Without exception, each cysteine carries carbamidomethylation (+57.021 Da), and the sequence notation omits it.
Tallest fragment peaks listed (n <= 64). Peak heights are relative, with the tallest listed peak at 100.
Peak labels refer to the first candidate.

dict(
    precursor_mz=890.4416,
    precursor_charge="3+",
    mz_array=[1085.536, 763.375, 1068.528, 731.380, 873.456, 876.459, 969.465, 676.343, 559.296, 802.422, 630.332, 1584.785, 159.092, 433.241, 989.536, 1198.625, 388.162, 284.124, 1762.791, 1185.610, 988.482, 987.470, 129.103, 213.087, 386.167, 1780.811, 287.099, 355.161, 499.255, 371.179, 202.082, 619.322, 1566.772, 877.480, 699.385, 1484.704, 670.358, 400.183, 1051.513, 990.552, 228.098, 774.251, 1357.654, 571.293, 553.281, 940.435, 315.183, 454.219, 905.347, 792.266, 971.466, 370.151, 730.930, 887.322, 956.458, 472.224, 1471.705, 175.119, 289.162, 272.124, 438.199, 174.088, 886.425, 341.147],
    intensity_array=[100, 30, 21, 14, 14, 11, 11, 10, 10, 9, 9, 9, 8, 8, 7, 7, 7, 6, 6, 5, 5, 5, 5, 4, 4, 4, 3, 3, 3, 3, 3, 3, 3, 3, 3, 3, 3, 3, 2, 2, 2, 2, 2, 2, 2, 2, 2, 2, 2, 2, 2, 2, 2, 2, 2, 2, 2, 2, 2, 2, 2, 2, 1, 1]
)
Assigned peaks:
y1 +R: 175.12
y2 +N: 289.16
y5 +GNV: 559.30
y6 +A: 630.33
y7 +T: 731.38
y8 +A: 802.42
y9 +A: 873.46
y10 +D: 988.48
y11 +P: 1085.54
y12 +L: 1198.63
y15 +GDN: 1484.70
b2 +NS: 202.08
b3 +W: 388.16
b7: 886.43
b8 +T: 987.47
b10 +VV: 1185.61
b12 +GD: 1357.65
b13 +N: 1471.71
b14 +L: 1584.79
b3-H2O: 370.15
b8-H2O: 969.47
b9-H2O: 1068.53
b14-H2O: 1566.77
a2: 174.09
int(PD): 213.09
int(VGD): 272.12
int(PDA): 284.12
int(GDN): 287.10
int(WK): 315.18
int(PDAA): 355.16
int(VGDN): 386.17
int(GDNL): 400.18
int(PCLT): 472.22
int(PCLTV): 571.29
int(PCLTVV): 670.36
W immonium: 159.09
Candidate peptides: {"NSWKPCLTVVGDNLPDAATAGNVNR": "99%"}
Chemical formula: C113H181N35O38S
Theoretical neutral mass: 2668.3027 Da
Mass error: +0.1 ppm
Intensity explained: 70%
Bonds covered: 16 of 24
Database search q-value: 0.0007
Neutral mass: 2668.303 Da
Residues whose order the peaks leave open: N1-S2, K4-L7, G11-D12, G21-V23

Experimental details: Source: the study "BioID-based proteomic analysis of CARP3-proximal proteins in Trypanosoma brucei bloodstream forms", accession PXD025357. The sample was sourced from Trypanosoma brucei. Experimental condition: material: cells; time: bloodstream form. Digestion protease: trypsin. Note that the instrument was Q Exactive. These are deconvoluted peaks, so an ion of higher charge, the precursor included, can appear at its 1+ m/z.